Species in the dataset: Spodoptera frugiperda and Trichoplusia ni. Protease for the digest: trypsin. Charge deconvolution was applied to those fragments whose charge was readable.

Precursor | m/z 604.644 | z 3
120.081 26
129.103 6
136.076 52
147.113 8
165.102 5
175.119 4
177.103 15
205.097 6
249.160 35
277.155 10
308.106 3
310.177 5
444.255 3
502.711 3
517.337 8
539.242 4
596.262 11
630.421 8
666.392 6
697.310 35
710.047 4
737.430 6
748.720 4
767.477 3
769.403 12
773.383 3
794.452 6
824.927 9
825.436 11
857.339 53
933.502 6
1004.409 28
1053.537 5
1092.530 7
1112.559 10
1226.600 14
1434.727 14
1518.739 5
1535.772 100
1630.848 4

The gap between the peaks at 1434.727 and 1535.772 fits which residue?
Gap: 101.045 | Match: threonine (T) | Residue mass: 101.048

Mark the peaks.
147.11 is y1 | 310.18 is y2 | 539.24 is y4 | 1092.53 is y9 | 1434.73 is y12 | 1535.77 is y13 | 824.93 is y14^2 | 277.16 is b2 | 129.10 is y1-18 | 1518.74 is y13-17 | 1630.85 is y14-18 | 249.16 is a2 | 444.26 is internal TSVR | 136.08 is Y immonium

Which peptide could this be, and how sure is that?
YLTSVRPLLDDDNYK - near certain

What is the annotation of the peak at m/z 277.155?
That peak, m/z 277.155, is b2: the first 2 residues (YL), charge 1+.